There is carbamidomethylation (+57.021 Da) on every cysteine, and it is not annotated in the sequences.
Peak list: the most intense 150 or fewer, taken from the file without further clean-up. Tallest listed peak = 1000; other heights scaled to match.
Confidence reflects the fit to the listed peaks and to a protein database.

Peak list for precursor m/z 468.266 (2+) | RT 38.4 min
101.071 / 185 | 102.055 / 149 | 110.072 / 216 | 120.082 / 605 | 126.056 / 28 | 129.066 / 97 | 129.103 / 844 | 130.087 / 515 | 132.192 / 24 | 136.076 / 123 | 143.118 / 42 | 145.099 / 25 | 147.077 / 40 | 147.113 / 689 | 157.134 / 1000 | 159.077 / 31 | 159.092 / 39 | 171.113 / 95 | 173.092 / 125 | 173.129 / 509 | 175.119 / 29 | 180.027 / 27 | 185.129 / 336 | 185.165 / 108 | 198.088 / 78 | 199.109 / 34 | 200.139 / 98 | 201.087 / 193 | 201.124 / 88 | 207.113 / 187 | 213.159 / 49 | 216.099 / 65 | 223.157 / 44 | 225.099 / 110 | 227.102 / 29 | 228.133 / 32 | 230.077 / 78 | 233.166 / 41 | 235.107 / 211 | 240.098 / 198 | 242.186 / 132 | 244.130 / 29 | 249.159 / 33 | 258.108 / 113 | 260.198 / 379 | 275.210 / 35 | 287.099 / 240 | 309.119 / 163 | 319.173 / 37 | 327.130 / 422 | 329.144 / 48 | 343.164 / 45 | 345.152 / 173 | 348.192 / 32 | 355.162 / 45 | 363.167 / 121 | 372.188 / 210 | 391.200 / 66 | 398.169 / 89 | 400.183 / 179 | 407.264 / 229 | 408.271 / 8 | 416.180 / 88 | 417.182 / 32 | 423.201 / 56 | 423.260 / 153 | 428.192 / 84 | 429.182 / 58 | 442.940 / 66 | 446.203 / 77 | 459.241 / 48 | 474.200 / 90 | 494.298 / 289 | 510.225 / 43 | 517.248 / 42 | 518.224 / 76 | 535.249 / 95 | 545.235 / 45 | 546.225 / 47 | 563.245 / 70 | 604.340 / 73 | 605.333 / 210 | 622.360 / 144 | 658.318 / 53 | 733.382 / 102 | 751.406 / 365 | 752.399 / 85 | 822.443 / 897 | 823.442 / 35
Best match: LAEQSFLK
Posterior probability: 50%
Competing matches: LAEQSFIK, 50%
Mass alone cannot separate the I and L versions.
Precursor neutral mass: 934.517 Da
Annotated peaks, taking the likeliest candidate: y1 = 147.113 | y2 = 260.198 | y3 = 407.264 | y4 = 494.298 | y5 = 622.360 | y6 = 751.406 | y7 = 822.443 | b2 = 185.129 | y1-H2O = 129.103 | y1-NH3 = 130.087 | y2-H2O = 242.186 | y5-H2O = 604.340 | y5-NH3 = 605.333 | y6-H2O = 733.382 | b6-H2O = 658.318 | a2 = 157.134 | internal-AE-CO = 173.092 | internal-QS-H2O = 198.088 | internal-AE = 201.087 | internal-SF-CO = 207.113 | internal-QS = 216.099 | internal-SF = 235.107 | internal-EQ-H2O = 240.098 | internal-EQ = 258.108 | internal-AEQ = 329.144 | internal-SFL = 348.192 | internal-QSF = 363.167 | internal-AEQS = 416.180 | immonium Q = 101.071 | immonium E = 102.055 | immonium F = 120.082 | y3 13C = 408.271 | internal-AEQS 13C = 417.182 | y7 13C = 823.442

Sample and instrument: Digestion was done with trypsin. MS/MS acquired on Q Exactive.